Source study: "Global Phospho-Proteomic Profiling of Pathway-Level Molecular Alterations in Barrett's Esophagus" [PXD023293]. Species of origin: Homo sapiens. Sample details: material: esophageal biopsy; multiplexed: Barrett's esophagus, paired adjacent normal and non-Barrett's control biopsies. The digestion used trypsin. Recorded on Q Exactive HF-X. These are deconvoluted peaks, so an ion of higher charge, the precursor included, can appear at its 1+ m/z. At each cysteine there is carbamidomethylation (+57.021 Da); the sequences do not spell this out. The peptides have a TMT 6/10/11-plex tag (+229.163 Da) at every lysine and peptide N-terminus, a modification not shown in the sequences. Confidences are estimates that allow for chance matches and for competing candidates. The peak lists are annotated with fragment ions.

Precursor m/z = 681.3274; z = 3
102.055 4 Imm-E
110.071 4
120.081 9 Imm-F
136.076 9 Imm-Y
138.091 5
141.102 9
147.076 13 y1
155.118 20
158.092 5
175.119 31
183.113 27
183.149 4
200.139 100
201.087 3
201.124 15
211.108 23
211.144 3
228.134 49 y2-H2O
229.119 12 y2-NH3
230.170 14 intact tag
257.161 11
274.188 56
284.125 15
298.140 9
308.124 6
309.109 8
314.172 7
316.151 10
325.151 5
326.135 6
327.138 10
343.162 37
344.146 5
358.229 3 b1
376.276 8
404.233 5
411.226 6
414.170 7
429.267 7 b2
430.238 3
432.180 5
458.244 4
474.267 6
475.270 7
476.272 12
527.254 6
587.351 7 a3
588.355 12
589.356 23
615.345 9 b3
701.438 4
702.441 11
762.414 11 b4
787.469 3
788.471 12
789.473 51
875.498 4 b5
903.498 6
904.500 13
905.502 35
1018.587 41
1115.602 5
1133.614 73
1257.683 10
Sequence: QAWFIENEEQEYVQ, probability 45%; other, probability 55%
Precursor neutral mass: 2040.960 Da